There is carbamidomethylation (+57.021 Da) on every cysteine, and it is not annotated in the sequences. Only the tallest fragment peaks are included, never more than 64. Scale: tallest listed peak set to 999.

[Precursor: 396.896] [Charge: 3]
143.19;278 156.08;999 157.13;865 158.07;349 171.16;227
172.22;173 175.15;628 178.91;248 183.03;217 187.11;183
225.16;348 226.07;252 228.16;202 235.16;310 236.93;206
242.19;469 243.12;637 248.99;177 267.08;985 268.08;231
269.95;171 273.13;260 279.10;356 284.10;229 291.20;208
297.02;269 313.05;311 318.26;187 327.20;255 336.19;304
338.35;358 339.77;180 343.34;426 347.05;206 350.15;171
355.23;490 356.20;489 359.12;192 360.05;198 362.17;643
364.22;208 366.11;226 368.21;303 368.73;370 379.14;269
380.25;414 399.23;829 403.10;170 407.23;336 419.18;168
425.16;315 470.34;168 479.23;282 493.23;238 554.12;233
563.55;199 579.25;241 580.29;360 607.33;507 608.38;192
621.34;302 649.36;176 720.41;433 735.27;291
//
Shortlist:
- LAGLVHEILSH: confident, 99%
Modified residues: none; Chemical formula: C54H89N15O15; Share of listed intensity explained: 20%; Bonds covered: 7 of 10; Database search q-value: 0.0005; Protein: UDP-N-acetylglucosamine--N-acetylmuramyl-(pentapeptide) pyrophosphoryl-undecaprenol N-acetylglucosamine transferase (murG, Q119X8); Location: 364-374; Species: Trichodesmium erythraeum; Neutral mass: 1187.666 Da
What each peak is: 156.08 -> y1, 242.19 -> b3, 243.12 -> y2, 279.10 -> y7^3+, 355.23 -> b4, 356.20 -> y3, 368.21 -> y6^2+, 720.41 -> b7

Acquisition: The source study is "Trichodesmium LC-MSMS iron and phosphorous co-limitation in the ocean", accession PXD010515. Derived from Trichodesmium erythraeum IMS101. Experimental condition: strain: IMS101. The protease used was trypsin. Analysis was carried out on Orbitrap Fusion. Fragment tolerance: 0.5 m/z.